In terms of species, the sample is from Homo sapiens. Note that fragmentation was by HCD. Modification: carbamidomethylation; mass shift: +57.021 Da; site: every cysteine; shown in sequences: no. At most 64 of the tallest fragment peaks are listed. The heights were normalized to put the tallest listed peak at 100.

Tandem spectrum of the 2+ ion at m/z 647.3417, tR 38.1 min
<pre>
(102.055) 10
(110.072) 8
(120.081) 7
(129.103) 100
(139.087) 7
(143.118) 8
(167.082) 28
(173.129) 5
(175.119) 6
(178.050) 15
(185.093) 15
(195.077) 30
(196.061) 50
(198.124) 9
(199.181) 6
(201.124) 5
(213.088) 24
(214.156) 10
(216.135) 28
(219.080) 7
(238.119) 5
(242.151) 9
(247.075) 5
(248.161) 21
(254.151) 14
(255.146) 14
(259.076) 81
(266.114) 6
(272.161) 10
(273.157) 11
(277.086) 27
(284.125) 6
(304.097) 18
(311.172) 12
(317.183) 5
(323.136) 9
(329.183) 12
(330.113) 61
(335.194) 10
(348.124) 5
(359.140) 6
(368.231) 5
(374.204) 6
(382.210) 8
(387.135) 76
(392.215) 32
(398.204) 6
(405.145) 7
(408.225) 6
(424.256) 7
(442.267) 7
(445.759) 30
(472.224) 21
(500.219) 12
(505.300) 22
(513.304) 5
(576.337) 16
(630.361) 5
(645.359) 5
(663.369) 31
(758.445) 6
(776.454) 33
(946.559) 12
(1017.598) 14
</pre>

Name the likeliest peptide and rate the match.
EM(ox)AGILSALGSKT (very strong)

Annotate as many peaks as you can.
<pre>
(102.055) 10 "a1"
(110.072) 8 "none"
(120.081) 7 "none"
(129.103) 100 "none"
(139.087) 7 "none"
(143.118) 8 "none"
(167.082) 28 "none"
(173.129) 5 "internal LS-CO"
(175.119) 6 "none"
(178.050) 15 "none"
(185.093) 15 "none"
(195.077) 30 "none"
(196.061) 50 "none"
(198.124) 9 "internal SK-H2O"
(199.181) 6 "none"
(201.124) 5 "internal LS"
(213.088) 24 "b2-CH4SO"
(214.156) 10 "none"
(216.135) 28 "internal SK"
(219.080) 7 "internal M(ox)A"
(238.119) 5 "none"
(242.151) 9 "internal AGI"
(247.075) 5 "none"
(248.161) 21 "y2"
(254.151) 14 "internal LSA-H2O"
(255.146) 14 "internal GSK-H2O"
(259.076) 81 "b2-H2O"
(266.114) 6 "none"
(272.161) 10 "internal LSA"
(273.157) 11 "internal GSK"
(277.086) 27 "b2"
(284.125) 6 "b3-CH4SO"
(304.097) 18 "none"
(311.172) 12 "none"
(317.183) 5 "y3-H2O"
(323.136) 9 "none"
(329.183) 12 "internal SALG"
(330.113) 61 "b3-H2O"
(335.194) 10 "y3"
(348.124) 5 "b3"
(359.140) 6 "none"
(368.231) 5 "none"
(374.204) 6 "y4-H2O"
(382.210) 8 "none"
(387.135) 76 "b4-H2O"
(392.215) 32 "y4"
(398.204) 6 "none"
(405.145) 7 "b4"
(408.225) 6 "none"
(424.256) 7 "none"
(442.267) 7 "none"
(445.759) 30 "none"
(472.224) 21 "none"
(500.219) 12 "b5-H2O"
(505.300) 22 "y5"
(513.304) 5 "none"
(576.337) 16 "y6"
(630.361) 5 "none"
(645.359) 5 "y7-H2O"
(663.369) 31 "y7"
(758.445) 6 "y8-H2O"
(776.454) 33 "y8"
(946.559) 12 "y10"
(1017.598) 14 "y11"
</pre>